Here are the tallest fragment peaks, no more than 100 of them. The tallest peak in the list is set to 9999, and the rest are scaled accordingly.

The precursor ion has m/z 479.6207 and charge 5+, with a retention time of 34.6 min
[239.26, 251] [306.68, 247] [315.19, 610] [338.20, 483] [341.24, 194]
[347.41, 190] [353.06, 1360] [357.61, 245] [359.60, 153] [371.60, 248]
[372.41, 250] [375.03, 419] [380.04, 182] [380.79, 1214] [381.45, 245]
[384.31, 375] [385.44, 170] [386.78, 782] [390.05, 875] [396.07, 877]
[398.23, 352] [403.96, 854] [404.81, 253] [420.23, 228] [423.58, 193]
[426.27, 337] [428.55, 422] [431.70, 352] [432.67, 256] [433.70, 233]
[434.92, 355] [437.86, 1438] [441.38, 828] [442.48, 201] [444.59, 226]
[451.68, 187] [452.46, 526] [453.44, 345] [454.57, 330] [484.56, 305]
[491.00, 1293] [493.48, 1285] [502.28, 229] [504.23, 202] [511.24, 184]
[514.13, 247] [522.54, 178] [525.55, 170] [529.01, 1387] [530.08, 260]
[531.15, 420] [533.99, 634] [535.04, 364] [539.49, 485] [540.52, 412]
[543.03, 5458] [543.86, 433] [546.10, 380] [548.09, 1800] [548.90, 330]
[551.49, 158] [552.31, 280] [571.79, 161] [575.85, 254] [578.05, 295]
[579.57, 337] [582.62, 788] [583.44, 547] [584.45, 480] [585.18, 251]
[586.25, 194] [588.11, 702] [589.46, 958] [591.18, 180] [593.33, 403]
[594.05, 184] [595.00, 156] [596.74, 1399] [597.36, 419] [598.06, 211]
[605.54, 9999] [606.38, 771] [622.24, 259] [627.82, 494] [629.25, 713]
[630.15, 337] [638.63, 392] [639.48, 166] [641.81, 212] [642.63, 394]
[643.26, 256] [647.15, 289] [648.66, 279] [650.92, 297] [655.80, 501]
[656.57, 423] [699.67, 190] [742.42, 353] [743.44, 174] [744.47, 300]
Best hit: THM[+15.9949]QDLKDVTN[+0.9840]NVHYENYR, toss-up, 55% / THM[+15.9949]QDLKDVTNN[+0.9840]VHYENYR, long shot, 35% / THM[+15.9949]QDLKDVTNNVHYEN[+0.9840]YR, long shot, 5%
Localization is not certain.
Measured neutral mass: 2393.067 Da
Interpreted peaks (first sequence): y(2)+ at 338.20; b(10)+++ at 396.07; y(9)+++ at 403.96; y(10)+++ at 437.86; y(6)++ at 441.38; y(7)++ at 491.00; b(8)++ at 493.48; b(4)+ at 514.13; b(9)++ at 543.03; y(8)++ at 548.09; y(14)+++ at 589.46; y(9)++ or b(15)+++ at 605.54; b(5)+ at 629.25; b(5)+ isotope at 630.15

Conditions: The biological material was derived from Rattus norvegicus. The sample: material: brain membranes; extract: affinity purified protein complexes, in-gel tryptic digest. Proteins were cut into peptides with trypsin. The data come from LTQ Orbitrap Elite. The fragment scans are low resolution (about ±0.5 m/z).